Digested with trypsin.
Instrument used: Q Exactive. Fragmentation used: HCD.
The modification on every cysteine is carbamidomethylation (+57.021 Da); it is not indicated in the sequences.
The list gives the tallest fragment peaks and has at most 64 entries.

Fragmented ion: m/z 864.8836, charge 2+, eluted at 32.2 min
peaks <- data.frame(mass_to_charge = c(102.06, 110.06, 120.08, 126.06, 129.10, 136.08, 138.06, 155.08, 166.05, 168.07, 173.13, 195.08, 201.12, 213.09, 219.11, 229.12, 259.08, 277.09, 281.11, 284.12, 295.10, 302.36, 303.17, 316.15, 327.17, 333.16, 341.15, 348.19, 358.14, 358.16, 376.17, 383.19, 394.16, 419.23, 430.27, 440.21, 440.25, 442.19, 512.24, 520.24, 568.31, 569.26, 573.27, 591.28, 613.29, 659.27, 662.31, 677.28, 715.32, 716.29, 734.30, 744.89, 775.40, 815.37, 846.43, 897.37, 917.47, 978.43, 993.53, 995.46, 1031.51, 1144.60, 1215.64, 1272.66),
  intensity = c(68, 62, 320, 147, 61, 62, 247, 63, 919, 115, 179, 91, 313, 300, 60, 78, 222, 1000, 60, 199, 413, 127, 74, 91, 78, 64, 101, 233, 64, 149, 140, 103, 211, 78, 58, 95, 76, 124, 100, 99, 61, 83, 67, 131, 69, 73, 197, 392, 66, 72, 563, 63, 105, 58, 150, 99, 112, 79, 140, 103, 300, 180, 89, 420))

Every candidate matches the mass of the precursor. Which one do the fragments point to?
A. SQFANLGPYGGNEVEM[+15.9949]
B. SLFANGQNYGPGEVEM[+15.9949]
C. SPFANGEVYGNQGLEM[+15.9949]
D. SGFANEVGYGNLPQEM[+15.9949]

Choice B, SLFANGQNYGPGEVEM[+15.9949]. Matched b and y fragment ions: 3 for A, 10 for B, 2 for C and 2 for D.

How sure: secure
Matched peaks: 277.09 [y2-H2O] | 166.05 [y1] | 734.30 [y7] | 295.10 [y2] | 677.28 [y6] | 120.08 [immonium F] | 201.12 [b2] | 348.19 [b3] | 394.16 [y3] | 284.12 [internal PGE] | 173.13 [a2] | 358.16 [internal EVE] | 383.19 [internal PGEV] | 995.46 [b9] | 341.15 [internal GPGE] | 512.24 [internal PGEVE] | 897.37 [y8] | 978.43 [b9-NH3] | 229.12 [internal EV] | 419.23 [b4] | 659.27 [y6-H2O] | 716.29 [y7-H2O] | 613.29 [y6-CH4SO] | 102.06 [immonium E] | 573.27 [b6-NH3] | 333.16 [internal FAN] | 155.08 [internal GP] | 136.08 [immonium Y] | 219.11 [internal FA] | 815.37 [b8-NH3]